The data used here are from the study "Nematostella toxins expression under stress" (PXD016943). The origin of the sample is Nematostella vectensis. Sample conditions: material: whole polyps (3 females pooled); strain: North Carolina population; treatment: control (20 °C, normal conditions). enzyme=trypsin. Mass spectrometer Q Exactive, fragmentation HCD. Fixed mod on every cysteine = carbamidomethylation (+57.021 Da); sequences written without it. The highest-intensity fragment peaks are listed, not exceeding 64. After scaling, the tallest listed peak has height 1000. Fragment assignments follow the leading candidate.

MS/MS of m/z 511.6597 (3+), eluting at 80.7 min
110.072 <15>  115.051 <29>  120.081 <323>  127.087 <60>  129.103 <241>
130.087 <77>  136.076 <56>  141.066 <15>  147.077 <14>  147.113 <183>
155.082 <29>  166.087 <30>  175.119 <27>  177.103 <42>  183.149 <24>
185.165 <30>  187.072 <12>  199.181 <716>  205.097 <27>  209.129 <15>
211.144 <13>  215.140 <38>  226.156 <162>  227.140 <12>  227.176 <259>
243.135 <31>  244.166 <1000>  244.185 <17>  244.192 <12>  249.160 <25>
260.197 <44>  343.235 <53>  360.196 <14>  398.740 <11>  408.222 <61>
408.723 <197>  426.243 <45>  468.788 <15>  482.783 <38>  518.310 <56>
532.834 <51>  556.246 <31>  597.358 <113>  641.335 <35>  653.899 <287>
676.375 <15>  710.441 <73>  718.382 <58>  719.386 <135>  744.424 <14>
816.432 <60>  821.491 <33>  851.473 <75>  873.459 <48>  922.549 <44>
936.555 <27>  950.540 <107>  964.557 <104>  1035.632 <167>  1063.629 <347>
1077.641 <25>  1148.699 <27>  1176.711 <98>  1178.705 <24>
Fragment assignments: 147.11 y1, 244.17 y2, 343.24 y3, 532.83 y9^2+, 653.90 y11^2+, 710.44 y12^2+, 227.18 b2, 597.36 b5, 964.56 b8, 482.78 b8^2+, 1077.64 b9, 129.10 y1-H2O, 130.09 y1-NH3, 226.16 y2-H2O, 227.14 y2-NH3, 199.18 a2, 183.15 PL-CO internal, 211.14 PL internal, 215.14 IE-CO internal, 243.14 IE internal
Candidate: LLIEQNRPLLVPK
Confidence in the match: 0.99
Modifications: none
Elemental formula: C71H125N19O18
Precursor error: +8.0 ppm
Intensity explained: 58%
Bond coverage: 9 of 12
Protein match: Fe2OG dioxygenase domain-containing protein (NEMVEDRAFT_v1g234891, A7S477)
Observed mass: 1531.957 Da
Stretches of unproven order: I3-E4, N6-P8